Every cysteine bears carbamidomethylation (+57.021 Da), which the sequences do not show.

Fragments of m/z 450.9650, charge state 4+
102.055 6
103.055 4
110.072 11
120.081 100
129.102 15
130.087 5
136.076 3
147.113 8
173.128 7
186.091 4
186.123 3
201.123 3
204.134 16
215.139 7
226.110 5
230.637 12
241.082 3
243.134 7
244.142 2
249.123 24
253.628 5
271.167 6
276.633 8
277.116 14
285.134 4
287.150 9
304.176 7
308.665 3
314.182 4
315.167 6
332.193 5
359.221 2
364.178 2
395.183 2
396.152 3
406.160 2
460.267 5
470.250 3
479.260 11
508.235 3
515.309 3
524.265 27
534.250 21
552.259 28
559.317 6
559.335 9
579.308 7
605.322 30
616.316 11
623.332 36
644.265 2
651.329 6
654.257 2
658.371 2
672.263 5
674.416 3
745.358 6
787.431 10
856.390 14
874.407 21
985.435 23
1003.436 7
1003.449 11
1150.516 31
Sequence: FRM[Oxidation]TVFEEEHFQGK [0.99]
Modified residues: oxidation on M3 | Chemical formula: C81H117N21O24S | Calculated monoisotopic mass: 1799.8301 Da | Error: +0.4 ppm | Share of listed intensity explained: 77% | Backbone bonds with an ion: 12 of 13 | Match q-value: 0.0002 | From protein: Beta-crystallin A2 (cryba2b, Q45FX9) | Position in protein: 13-26 | Species: Danio rerio | Neutral mass: 1799.831 Da | Order taken from the database: F1-R2
Marked peaks: 120.081 (imm F); 623.332 (a5); 1150.516 (y9); 552.259 (b4); 524.265 (a4); 249.123 (y6³⁺); 985.435 (y8-H2O); 534.250 (b4-H2O); 874.407 (y7); 204.134 (y2); 129.102 (y1-H2O); 277.116 (int. FE); 856.390 (y7-H2O); 1003.449 (y8); 479.260 (y4); 616.316 (y5); 110.072 (imm H); 287.150 (b2-NH3); 276.633 (b4²⁺); 147.113 (y1); 304.176 (b2); 173.128 (int. TV-CO); 745.358 (y6); 651.329 (b5); 315.167 (y3-NH3); 102.055 (imm E); 130.087 (y1-NH3); 226.110 (b3²⁺); 332.193 (y3); 285.134 (int. HF); 314.182 (y3-H2O); 308.665 (y5²⁺); 201.123 (int. TV); 186.123 (y2-H2O); 396.152 (int. EEH); 406.160 (int. FEE); 364.178 (y6-H2O²⁺)

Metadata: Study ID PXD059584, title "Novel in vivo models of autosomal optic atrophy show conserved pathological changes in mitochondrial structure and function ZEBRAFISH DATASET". The sample derives from Danio rerio. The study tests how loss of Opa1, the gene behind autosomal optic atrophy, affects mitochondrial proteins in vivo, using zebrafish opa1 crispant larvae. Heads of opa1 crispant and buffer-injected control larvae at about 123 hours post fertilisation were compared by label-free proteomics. Sample conditions: material: larval heads. The digesting enzyme was trypsin. Mass spectrometer: Q Exactive. Fragments with a clear isotope pattern were recalculated as singly charged ions.